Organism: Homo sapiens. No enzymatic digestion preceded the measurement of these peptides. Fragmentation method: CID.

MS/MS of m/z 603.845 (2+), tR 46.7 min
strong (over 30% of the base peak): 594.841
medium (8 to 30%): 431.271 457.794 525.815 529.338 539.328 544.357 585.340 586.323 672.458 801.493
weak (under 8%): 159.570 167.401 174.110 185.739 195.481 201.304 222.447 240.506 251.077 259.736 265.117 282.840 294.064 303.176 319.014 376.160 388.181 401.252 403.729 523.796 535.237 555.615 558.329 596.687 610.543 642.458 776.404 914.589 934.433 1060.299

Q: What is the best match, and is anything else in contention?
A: {"EYLEKIKQR": 0.99}

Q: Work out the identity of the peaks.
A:
y2	303.176
y3	431.271
y4	544.357
y5	672.458
y6	801.493
y6²⁺	401.252
y7	914.589
y7²⁺	457.794
y8²⁺	539.328
b4	535.237
b6	776.404
b3-H2O	388.181
a2	265.117
precursor-H2O²⁺	594.841

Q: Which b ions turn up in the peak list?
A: b4 and b6.

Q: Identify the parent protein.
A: Histone deacetylase 1 (HDAC1, Q13547), residues 357 to 365.

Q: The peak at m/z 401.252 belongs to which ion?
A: The peak at m/z 401.252 belongs to y6²⁺, i.e. the last 6 residues (EKIKQR), charge 2+.

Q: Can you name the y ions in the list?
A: y2, y3, y4, y5, y6, y7 and y8.